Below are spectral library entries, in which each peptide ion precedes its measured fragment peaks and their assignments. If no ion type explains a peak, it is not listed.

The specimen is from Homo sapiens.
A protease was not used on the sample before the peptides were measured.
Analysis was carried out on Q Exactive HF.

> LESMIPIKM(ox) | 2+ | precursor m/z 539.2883
84.0448	20	immonium E-H2O
84.0812	73	immonium K-NH3
86.0968	100	immonium L/I
101.1073	2	immonium K
102.0553	12	immonium E
104.0531	4	immonium M
166.0531	5	y1
215.1387	30	a2
230.1497	4	y2-CH4SO
243.1335	16	b2
294.1478	22	y2
312.1534	4	b3-H2O
330.1100	3	internal ESM-H2O
330.1644	9	b3
332.1642	2	internal SMI
339.2378	13	internal PIK
348.1210	2	internal ESM
407.2277	2	y3
429.2141	2	internal SMIP
440.2859	9	y4-CH4SO
443.1912	3	b4-H2O
504.2837	34	y4
553.3719	2	y5-CH4SO
617.3625	4	y5
771.4364	4	y7-CH4SO
835.4254	3	y7
ID confidence: secure, 99%